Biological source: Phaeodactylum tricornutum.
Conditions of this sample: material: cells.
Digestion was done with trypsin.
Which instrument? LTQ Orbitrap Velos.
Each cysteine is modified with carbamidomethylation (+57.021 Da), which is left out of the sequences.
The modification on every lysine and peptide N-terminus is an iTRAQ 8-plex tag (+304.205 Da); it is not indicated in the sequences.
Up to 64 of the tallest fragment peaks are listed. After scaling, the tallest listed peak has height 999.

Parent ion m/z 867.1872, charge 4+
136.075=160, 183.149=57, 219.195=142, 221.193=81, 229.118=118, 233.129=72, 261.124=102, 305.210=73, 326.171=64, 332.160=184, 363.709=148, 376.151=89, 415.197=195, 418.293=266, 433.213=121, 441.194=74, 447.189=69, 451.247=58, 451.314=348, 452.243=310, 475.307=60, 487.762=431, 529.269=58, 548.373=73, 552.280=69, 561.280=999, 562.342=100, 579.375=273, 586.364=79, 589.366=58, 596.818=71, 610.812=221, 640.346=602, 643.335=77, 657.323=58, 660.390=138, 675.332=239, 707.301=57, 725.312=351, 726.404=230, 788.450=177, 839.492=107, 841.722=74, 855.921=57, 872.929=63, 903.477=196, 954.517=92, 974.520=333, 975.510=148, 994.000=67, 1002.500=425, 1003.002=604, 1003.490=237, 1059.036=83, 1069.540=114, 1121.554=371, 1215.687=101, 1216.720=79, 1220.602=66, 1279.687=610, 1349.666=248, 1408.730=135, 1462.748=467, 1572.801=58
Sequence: IGNAQDAM(+15.99)VELPYATYEPLDDLM(+15.99)QK (near certain)
Modifications: oxidation on M8 and oxidation on M23; Formula: C138[13C]14H241N35[15N]2O50S2; Precursor mass error: -3.1 ppm; Share of listed intensity explained: 65%; Backbone bonds with an ion: 18 of 24; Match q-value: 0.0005; From protein: Limiting CO2-inducible protein B/C beta carbonyic anhydrase domain-containing protein (pt43233, A0A173LZ50); Protein's organism: Phaeodactylum tricornutum
Annotated peaks: 136.075 [immonium Y], 229.118 [internal VE], 233.129 [internal PY-28], 261.124 [internal PY], 305.210 [intact tag], 326.171 [internal PLD], 332.160 [internal PYA], 363.709 [y3(2+)], 376.151 [internal M(+15.99)VE], 418.293 [b1], 441.194 [internal PLDD], 447.189 [internal AM(+15.99)VE], 451.314 [y1], 562.342 [y2-17], 579.375 [y2], 589.366 [b3], 640.346 [y8(2+)], 660.390 [b4], 725.312 [internal PYATYE], 726.404 [y3], 788.450 [b5], 839.492 [y4], 903.477 [b6], 954.517 [y5], 974.520 [b7], 994.000 [y14-17(2+)], 1002.500 [y14(2+)], 1003.002 [y14(2+)+i], 1059.036 [y15(2+)], 1069.540 [y6], 1121.554 [b8], 1215.687 [y8-64], 1220.602 [b9], 1279.687 [y8], 1349.666 [b10], 1408.730 [y9], 1462.748 [b11]